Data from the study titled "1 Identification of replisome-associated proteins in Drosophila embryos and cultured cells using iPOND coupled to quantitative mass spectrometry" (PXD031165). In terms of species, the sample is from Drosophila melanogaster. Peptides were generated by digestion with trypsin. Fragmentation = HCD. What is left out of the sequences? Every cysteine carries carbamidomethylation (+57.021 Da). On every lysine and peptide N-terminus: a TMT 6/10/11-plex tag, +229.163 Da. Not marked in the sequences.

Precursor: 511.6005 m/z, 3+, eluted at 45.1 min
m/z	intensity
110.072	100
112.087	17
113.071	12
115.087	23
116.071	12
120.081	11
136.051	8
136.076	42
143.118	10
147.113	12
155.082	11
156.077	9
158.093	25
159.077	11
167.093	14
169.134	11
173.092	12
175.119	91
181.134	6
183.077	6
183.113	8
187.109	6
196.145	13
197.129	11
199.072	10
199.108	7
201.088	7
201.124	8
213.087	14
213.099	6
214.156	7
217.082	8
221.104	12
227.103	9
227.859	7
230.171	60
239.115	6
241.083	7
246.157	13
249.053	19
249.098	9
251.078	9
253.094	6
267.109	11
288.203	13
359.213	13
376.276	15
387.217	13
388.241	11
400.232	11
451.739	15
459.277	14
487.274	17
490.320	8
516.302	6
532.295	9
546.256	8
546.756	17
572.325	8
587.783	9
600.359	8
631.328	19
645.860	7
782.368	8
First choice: SAAGDEERELAR (confidence 99%)
Calculated monoisotopic mass: 1531.7793 Da; Error: +0.2 ppm; Matched intensity: 31%; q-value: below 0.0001; Protein: Splicing factor 3B subunit 3 (Sf3b3, Q9W0M7); Order not shown by the fragments: S1-A2, E7-E9
Ions assigned: y(1) +R = 175.119 | y(2) +A = 246.157 | y(6)^2+ = 387.217 | y(7)^2+ +E = 451.739 | b(2) +SA = 388.241 | b(3) +A = 459.277 | b(4) +G = 516.302 | b(5) +D = 631.328 | b(9)^2+ = 587.783 | y(1)-17 = 158.093 | immonium R-17 = 112.087 | whole tag = 230.171